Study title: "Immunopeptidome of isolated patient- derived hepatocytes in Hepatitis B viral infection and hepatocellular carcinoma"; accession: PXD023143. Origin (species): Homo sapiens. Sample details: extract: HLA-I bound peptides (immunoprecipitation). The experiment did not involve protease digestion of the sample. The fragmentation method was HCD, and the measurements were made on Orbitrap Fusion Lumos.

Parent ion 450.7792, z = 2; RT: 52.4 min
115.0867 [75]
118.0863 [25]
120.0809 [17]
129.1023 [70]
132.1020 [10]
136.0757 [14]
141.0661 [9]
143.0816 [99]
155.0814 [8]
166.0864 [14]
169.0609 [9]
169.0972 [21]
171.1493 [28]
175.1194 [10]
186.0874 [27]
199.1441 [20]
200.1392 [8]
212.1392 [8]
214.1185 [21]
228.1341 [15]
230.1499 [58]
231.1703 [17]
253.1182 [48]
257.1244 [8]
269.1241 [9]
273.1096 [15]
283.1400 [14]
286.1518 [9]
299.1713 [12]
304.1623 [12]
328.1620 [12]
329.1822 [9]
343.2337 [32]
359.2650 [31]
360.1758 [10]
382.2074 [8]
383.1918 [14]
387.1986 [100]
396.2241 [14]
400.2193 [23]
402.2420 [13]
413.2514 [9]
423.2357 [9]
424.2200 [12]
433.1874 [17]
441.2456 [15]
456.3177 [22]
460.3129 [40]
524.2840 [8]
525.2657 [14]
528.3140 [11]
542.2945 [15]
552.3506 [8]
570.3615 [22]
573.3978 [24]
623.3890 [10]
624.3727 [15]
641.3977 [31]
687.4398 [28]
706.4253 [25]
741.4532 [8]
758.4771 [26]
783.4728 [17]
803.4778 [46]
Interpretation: AAANLTKIV (0.99)
PTMs: none | Monoisotopic mass: 899.5440 Da | Bonds covered: 7 of 8 | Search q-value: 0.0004 | Taxon: Homo sapiens | Observed mass: 899.544 Da
Matched peaks: 118.0863 y1 +V; 231.1703 y2 +I; 359.2650 y3 +K; 460.3129 y4 +T; 573.3978 y5 +L; 687.4398 y6 +N; 758.4771 y7 +A; 143.0816 b2 +AA; 214.1185 b3 +A; 328.1620 b4 +N; 441.2456 b5 +L; 542.2945 b6 +T; 783.4728 b8 +KI; 741.4532 y7-NH3; 423.2357 b5-H2O; 424.2200 b5-NH3; 524.2840 b6-H2O; 525.2657 b6-NH3; 115.0867 a2; 413.2514 a5; 257.1244 AAN internal; 299.1713 ANL internal; 329.1822 NLT internal; 343.2337 LTK internal; 400.2193 ANLT internal; 456.3177 LTKI internal